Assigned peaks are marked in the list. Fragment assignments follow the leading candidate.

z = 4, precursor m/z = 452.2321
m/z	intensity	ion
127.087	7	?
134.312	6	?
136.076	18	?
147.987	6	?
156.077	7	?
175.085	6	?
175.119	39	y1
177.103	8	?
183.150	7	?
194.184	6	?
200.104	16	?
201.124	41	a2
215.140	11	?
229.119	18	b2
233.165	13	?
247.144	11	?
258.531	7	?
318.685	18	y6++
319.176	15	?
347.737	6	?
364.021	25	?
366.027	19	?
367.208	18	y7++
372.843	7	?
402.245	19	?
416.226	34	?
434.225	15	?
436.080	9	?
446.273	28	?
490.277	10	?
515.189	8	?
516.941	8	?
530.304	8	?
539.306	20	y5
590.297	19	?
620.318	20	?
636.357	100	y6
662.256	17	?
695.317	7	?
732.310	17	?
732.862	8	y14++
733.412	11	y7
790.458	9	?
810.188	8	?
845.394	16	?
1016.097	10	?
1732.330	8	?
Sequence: VELFGEHGGFPPGGHLR (prob. 90%)
Modified residues: none; Theoretical neutral mass: 1804.9009 Da; Taxon: Pseudomonas aeruginosa; Residues the ladder does not order: V1-E2, F4-F10, G13-L16

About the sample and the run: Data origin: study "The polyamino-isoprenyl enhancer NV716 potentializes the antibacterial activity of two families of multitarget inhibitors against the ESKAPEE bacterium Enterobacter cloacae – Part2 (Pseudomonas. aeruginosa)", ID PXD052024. Species of origin: Pseudomonas aeruginosa BWHPSA046. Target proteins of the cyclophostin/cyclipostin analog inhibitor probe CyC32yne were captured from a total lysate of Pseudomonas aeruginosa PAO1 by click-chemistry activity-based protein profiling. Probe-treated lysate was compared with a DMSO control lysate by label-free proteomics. Conditions of this sample: strain: PAO1; material: total cell lysate; extract: streptavidin enrichment of desthiobiotin-clicked proteins. Digestion protease: trypsin. These spectra were measured on Q Exactive Plus. Where isotope peaks gave a fragment's charge, it was converted to its singly charged m/z.